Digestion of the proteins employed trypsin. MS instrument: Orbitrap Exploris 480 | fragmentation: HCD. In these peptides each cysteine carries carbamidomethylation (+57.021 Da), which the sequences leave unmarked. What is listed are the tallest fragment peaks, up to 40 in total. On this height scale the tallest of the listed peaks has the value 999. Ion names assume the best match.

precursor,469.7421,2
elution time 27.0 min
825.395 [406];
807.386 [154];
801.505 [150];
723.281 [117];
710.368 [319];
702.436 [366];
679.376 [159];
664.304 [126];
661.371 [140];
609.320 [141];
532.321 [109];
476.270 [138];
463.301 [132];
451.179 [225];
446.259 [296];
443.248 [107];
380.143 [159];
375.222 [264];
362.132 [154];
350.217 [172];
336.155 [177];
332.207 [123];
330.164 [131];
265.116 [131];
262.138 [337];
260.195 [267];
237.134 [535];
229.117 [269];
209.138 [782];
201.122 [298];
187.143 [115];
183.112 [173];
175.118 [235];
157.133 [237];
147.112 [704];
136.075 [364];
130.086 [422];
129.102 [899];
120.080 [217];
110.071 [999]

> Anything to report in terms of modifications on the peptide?
None to report.

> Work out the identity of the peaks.
147.112 [y1] | 262.138 [y2] | 375.222 [y3] | 446.259 [y4] | 609.320 [y5] | 710.368 [y6] | 825.395 [y7] | 229.117 [b2] | 330.164 [b3] | 129.102 [y1-H2O] | 130.086 [y1-NH3] | 807.386 [y7-H2O] | 201.122 [a2] | 336.155 [int(TYA)] | 362.132 [int(DTY-H2O)] | 380.143 [int(DTY)] | 451.179 [int(DTYA)] | 136.075 [imm(Y)]

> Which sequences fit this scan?
IDTYALDK (0.99)
Another precursor seems to contribute: HVILSEIK (2+), giving 237.134 [b2] | 260.195 [y2] | 350.217 [b3] | 463.301 [b4] | 476.270 [y4] | 679.376 [b6] | 702.436 [y6] | 801.505 [y7]